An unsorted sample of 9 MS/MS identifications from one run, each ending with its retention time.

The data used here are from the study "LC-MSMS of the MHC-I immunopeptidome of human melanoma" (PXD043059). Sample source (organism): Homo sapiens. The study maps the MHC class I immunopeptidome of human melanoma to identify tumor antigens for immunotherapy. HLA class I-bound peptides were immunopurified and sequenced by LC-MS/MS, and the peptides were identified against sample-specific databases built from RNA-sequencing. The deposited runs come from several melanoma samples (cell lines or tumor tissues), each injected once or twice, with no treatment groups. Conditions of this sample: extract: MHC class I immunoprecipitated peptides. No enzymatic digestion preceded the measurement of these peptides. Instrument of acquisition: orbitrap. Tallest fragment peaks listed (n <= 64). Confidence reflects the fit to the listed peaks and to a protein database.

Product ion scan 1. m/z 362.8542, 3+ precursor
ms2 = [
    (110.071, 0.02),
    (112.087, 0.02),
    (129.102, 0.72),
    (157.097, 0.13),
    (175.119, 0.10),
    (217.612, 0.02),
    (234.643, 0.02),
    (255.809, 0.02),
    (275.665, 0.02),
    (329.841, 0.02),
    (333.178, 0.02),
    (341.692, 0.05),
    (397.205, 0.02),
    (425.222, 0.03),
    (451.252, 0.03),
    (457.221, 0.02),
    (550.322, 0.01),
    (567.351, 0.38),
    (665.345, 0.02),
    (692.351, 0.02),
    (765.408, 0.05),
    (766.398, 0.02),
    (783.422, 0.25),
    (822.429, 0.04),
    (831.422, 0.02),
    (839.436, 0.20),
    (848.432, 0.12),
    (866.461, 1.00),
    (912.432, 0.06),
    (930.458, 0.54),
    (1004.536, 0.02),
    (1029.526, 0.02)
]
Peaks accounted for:
175.119 y1+ +R
234.643 y3++ +HR
567.351 y4+ +V
341.692 y5++ +D
783.422 y6+ +T
930.458 y7+ +M[+15.9949]
1029.526 y8+ +V
157.097 b2+ +GV
912.432 b8+
451.252 y3-NH3+
550.322 y4-NH3+
275.665 y4-NH3++
665.345 y5-NH3+
333.178 y5-NH3++
765.408 y6-H2O+
766.398 y6-NH3+
866.461 y7-CH4SO+
457.221 y7-NH3++
848.432 b8-CH4SO+
129.102 a2+
110.071 imm(H)
112.087 imm(R-NH3)
Leading candidate: GVM[+15.9949]TDVHRR, 99%
Retention time: 14.6 min

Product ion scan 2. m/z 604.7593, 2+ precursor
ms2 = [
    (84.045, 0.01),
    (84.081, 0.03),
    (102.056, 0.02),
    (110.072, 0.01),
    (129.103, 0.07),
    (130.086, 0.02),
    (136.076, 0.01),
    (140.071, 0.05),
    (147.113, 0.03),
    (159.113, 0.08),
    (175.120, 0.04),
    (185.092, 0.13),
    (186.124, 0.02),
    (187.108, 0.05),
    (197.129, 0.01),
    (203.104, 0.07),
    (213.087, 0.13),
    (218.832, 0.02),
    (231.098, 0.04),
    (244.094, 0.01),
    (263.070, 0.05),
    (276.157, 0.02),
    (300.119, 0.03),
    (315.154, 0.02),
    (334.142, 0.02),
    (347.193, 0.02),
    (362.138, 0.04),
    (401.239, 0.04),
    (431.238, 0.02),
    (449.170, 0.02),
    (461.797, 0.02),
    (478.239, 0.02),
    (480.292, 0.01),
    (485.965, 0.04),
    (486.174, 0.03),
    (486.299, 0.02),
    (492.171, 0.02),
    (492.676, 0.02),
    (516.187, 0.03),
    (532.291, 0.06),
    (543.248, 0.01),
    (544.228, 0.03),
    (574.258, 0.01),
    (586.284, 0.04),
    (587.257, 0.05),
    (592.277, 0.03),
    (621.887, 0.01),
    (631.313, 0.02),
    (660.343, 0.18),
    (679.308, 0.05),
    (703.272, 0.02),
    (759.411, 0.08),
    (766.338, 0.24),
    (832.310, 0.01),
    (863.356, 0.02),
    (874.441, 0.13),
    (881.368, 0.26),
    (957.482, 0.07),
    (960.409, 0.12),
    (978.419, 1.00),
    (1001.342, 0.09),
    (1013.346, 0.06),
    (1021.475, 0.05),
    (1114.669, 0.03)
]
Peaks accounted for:
147.113 y1+ +K
276.157 y2+ +E
347.193 y3+ +A
478.239 y4+ +M
592.277 y5+ +N
679.308 y6+ +S
766.338 y7+ +S
881.368 y8+ +D
978.419 y9+ +P
231.098 b2+ +ET
129.103 y1-H2O+
130.086 y1-NH3+
863.356 y8-H2O+
960.409 y9-H2O+
213.087 b2-H2O+
102.056 a1+
203.104 a2+
300.119 int(PDS)
84.045 imm(E-H2O)
84.081 imm(K-NH3)
Leading candidate: ETPDSSNMAEK, 99%
Retention time: 23.0 min

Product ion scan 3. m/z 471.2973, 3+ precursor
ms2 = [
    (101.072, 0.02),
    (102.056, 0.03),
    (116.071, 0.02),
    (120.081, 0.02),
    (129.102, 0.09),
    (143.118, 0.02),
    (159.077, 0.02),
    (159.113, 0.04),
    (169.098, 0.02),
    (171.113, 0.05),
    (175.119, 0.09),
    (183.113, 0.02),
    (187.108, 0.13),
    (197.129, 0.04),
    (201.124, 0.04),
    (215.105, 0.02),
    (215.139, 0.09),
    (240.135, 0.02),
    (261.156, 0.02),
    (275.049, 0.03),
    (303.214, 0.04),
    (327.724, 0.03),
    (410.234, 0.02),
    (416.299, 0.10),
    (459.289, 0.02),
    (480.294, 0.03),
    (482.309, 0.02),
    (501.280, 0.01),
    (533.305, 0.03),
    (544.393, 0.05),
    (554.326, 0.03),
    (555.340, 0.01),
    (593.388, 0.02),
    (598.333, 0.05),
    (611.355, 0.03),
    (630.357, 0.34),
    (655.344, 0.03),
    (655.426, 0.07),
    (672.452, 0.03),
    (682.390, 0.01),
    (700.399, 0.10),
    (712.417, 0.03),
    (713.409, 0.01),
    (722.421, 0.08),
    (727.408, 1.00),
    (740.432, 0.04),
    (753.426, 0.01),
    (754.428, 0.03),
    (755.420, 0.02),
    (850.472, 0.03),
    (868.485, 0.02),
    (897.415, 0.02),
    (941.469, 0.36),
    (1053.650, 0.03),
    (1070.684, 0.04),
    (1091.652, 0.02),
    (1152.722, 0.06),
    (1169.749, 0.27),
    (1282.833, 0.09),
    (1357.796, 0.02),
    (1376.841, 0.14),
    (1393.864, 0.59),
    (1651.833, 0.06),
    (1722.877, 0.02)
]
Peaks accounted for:
175.119 y1+ +R
303.214 y2+ +K
416.299 y3+ +I
544.393 y4+ +K
672.452 y5+ +Q
1070.684 y8+ +RLE
1169.749 y9+ +V
1282.833 y10+ +I
740.432 b6+
868.485 b7+ +Q
555.340 b9++ +KI
655.426 y5-NH3+
1053.650 y8-NH3+
1152.722 y9-NH3+
480.294 b4-H2O+
722.421 b6-H2O+
850.472 b7-H2O+
1091.652 b9-H2O+
102.056 a1+
215.139 a2+
101.072 imm(Q)
Leading candidate: EIVRLEQKIKR, 99%
Retention time: 35.1 min

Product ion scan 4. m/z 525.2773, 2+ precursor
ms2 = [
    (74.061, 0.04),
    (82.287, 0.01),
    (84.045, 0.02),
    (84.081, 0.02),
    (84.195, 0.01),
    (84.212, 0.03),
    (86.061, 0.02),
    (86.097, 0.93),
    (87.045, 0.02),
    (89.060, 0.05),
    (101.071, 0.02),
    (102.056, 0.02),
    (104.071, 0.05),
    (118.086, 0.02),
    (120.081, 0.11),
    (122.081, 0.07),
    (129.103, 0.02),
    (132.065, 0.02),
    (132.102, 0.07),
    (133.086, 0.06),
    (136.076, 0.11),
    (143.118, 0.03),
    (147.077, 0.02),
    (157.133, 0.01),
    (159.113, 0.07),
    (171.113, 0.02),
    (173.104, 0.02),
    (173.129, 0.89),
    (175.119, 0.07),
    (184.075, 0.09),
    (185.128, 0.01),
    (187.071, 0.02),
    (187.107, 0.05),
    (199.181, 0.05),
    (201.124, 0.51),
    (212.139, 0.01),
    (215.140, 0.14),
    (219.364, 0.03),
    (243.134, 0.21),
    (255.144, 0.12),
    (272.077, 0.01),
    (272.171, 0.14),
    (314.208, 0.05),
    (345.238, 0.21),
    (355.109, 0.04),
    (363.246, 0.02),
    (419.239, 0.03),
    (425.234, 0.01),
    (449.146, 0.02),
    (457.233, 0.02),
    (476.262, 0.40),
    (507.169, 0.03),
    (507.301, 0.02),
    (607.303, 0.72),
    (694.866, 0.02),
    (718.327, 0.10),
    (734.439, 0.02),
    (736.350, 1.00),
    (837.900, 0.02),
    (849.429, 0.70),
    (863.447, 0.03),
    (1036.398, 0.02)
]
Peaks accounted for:
175.119 y1+ +R
272.171 y2+ +P
419.239 y3+ +F
476.262 y4+ +G
607.303 y5+ +M
736.350 y6+ +E
849.429 y7+ +I
201.124 b2+ +SL
314.208 b3+ +I
255.144 y2-NH3+
173.129 a2+
215.140 int(IE-CO)
243.134 int(IE)
84.045 imm(E-H2O)
86.097 imm(L/I)
102.056 imm(E)
120.081 imm(F)
Leading candidate: SLIEMGFPR, 99%
Retention time: 76.6 min

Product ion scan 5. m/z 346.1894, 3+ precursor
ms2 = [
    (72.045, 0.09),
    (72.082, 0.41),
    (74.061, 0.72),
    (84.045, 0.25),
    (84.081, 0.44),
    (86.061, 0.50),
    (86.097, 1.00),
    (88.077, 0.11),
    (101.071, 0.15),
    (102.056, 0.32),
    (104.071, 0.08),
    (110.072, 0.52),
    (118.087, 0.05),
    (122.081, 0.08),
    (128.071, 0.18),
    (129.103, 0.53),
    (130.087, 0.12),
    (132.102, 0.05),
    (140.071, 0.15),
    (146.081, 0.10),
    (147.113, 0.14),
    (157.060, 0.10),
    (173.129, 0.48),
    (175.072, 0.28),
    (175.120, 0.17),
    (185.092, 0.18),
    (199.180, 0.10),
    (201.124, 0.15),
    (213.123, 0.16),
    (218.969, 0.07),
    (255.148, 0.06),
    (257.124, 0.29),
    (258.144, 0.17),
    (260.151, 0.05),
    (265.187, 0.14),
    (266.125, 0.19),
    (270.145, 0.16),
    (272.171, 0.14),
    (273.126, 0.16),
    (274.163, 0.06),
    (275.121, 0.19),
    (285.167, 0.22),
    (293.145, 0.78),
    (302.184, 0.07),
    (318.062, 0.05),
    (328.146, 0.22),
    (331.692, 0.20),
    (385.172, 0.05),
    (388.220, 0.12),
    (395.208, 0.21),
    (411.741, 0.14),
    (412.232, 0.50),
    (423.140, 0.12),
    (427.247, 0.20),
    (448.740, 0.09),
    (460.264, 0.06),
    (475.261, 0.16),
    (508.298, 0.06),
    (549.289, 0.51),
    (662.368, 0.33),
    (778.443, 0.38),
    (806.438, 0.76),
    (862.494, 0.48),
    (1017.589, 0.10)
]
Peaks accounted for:
147.113 y1+ +K
74.061 y1++
412.232 y3+ +HQ
549.289 y4+ +H
662.368 y5+ +I
331.692 y5++
862.494 y7+ +SL
475.261 y8++ +S
175.072 b2+ +SS
129.103 y1-H2O+
130.087 y1-NH3+
258.144 y2-NH3+
395.208 y3-NH3+
157.060 b2-H2O+
84.045 imm(Q-NH3)
84.081 imm(K-NH3)
86.097 imm(L/I)
101.071 imm(Q)
110.072 imm(H)
Leading candidate: SSSLIHHQK, 99%
Retention time: 13.2 min

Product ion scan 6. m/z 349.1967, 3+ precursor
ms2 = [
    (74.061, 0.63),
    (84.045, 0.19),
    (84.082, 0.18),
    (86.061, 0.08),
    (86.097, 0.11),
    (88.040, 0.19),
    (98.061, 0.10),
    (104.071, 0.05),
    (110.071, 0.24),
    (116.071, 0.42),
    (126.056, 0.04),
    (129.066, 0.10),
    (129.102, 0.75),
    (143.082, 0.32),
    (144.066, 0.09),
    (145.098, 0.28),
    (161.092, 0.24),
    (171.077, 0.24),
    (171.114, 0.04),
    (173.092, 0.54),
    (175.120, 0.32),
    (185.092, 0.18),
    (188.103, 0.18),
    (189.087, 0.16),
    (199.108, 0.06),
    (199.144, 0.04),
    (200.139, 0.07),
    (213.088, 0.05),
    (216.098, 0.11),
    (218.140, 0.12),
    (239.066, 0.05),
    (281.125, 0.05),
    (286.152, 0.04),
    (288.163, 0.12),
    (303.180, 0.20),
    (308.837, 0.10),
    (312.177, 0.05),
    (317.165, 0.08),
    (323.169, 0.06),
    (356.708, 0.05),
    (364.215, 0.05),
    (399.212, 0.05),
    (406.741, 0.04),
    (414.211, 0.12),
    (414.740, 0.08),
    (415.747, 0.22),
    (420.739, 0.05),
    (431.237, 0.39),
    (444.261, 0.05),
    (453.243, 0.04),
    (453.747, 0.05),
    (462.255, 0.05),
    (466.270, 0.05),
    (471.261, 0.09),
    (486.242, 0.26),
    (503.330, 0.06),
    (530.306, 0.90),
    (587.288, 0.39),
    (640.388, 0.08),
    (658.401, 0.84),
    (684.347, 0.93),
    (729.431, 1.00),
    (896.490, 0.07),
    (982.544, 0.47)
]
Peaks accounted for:
175.120 y1+ +R
303.180 y2+ +Q
431.237 y3+ +Q
530.306 y4+ +V
658.401 y5+ +K
729.431 y6+ +A
415.747 y7++ +T
466.270 y8++ +T
216.098 b2+ +NT
286.152 y2-NH3+
414.211 y3-NH3+
356.708 y6-NH3++
406.741 y7-H2O++
188.103 a2+
74.061 imm(T)
84.045 imm(Q-NH3)
84.082 imm(K-NH3)
Leading candidate: NTTAKVQQR, 99%
Retention time: 11.8 min

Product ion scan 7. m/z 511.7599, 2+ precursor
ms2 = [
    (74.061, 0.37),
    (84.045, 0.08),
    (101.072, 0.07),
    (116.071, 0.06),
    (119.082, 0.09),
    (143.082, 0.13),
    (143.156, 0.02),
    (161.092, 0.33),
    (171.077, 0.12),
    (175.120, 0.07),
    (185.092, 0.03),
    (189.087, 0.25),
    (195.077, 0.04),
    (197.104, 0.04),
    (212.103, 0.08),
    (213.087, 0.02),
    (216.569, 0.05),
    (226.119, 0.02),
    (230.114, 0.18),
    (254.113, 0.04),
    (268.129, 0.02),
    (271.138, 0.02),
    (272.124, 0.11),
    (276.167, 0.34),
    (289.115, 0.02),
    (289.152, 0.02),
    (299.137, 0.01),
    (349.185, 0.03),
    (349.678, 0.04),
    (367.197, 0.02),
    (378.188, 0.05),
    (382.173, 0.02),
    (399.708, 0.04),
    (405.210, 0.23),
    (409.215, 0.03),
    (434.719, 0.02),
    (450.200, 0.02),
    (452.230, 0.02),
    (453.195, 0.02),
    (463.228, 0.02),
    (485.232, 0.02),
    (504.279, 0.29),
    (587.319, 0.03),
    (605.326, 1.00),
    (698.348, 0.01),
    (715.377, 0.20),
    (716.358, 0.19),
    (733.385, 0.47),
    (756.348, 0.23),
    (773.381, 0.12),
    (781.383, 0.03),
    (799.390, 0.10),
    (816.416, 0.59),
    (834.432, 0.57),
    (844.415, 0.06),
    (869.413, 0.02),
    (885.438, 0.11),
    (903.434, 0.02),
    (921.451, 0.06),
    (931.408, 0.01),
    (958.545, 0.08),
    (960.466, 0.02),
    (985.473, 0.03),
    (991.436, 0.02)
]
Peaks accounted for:
175.120 y1+ +R
276.167 y2+ +T
405.210 y3+ +E
504.279 y4+ +V
605.326 y5+ +T
733.385 y6+ +Q
367.197 y6++
834.432 y7+ +T
189.087 b2+ +TS
587.319 y5-H2O+
715.377 y6-H2O+
716.358 y6-NH3+
816.416 y7-H2O+
452.230 y8-H2O++
171.077 b2-H2O+
272.124 b3-H2O+
74.061 a1+
161.092 a2+
212.103 int(TQ-H2O)
230.114 int(TQ)
84.045 imm(E-H2O)
101.072 imm(Q)
Leading candidate: TSTQTVETR, 99%
Retention time: 18.1 min

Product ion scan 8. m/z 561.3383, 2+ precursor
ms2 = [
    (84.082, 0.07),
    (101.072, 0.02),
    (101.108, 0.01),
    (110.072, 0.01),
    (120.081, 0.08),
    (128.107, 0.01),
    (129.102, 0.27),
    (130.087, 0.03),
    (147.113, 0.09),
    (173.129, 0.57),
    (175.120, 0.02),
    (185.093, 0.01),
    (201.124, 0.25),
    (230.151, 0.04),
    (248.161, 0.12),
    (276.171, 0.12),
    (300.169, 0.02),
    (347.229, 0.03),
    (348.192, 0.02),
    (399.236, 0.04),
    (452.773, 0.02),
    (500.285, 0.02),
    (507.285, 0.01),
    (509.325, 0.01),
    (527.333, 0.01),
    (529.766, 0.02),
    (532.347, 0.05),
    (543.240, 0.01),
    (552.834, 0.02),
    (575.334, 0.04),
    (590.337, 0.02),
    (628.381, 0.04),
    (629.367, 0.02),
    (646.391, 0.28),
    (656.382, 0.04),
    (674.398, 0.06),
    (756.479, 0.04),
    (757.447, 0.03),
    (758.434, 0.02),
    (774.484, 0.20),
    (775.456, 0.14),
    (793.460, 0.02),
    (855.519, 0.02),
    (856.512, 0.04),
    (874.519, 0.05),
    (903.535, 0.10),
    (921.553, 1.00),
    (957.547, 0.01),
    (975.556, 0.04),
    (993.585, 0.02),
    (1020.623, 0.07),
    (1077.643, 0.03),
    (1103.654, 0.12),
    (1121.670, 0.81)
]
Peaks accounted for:
147.113 y1+ +K
248.161 y2+ +T
347.229 y3+ +V
532.347 y5+ +GK
646.391 y6+ +N
774.484 y7+ +K
921.553 y8+ +F
1020.623 y9+ +V
201.124 b2+ +TV
348.192 b3+ +F
590.337 b5+ +KN
874.519 b8+ +GKV
975.556 b9+ +T
129.102 y1-H2O+
130.087 y1-NH3+
230.151 y2-H2O+
628.381 y6-H2O+
629.367 y6-NH3+
756.479 y7-H2O+
903.535 y8-H2O+
856.512 b8-H2O+
957.547 b9-H2O+
173.129 a2+
1121.670 precursor+
276.171 int(FK)
300.169 int(KNG)
399.236 int(NGKV)
84.082 imm(K-NH3)
101.108 imm(K)
120.081 imm(F)
Leading candidate: TVFKNGKVTK, 99%
Retention time: 19.3 min

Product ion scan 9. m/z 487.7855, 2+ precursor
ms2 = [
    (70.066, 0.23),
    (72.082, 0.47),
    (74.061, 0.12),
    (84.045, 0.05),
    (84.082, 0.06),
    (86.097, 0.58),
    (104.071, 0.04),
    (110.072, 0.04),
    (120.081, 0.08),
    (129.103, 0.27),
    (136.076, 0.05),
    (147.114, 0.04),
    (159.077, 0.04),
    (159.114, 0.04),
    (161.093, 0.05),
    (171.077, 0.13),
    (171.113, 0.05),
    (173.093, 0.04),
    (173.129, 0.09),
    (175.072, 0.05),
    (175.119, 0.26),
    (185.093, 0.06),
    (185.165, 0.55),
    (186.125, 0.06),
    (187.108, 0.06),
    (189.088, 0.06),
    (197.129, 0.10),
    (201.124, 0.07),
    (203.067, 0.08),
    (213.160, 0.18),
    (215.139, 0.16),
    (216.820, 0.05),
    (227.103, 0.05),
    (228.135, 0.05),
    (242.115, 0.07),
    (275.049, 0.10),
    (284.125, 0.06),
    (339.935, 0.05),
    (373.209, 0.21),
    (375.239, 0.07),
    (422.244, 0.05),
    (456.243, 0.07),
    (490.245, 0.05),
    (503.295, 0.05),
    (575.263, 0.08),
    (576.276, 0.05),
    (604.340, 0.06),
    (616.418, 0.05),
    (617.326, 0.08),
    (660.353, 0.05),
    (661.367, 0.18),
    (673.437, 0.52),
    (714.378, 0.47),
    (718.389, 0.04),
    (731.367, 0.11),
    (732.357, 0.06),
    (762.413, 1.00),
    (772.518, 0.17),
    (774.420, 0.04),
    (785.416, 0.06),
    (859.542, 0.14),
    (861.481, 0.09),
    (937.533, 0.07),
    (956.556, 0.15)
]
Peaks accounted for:
175.119 y1+ +R
503.295 y4+ +SIQ
604.340 y5+ +T
661.367 y6+ +G
762.413 y7+ +T
861.481 y8+ +V
213.160 b2+ +IV
185.165 a2+
159.077 int(TG)
161.093 int(TS-CO)
171.077 int(TS-H2O)
173.129 int(VT-CO)
189.088 int(TS)
201.124 int(VT)
72.082 imm(V)
74.061 imm(T)
84.045 imm(Q-NH3)
86.097 imm(L/I)
Leading candidate: IVTGTSIQR, 99%
Retention time: 35.0 min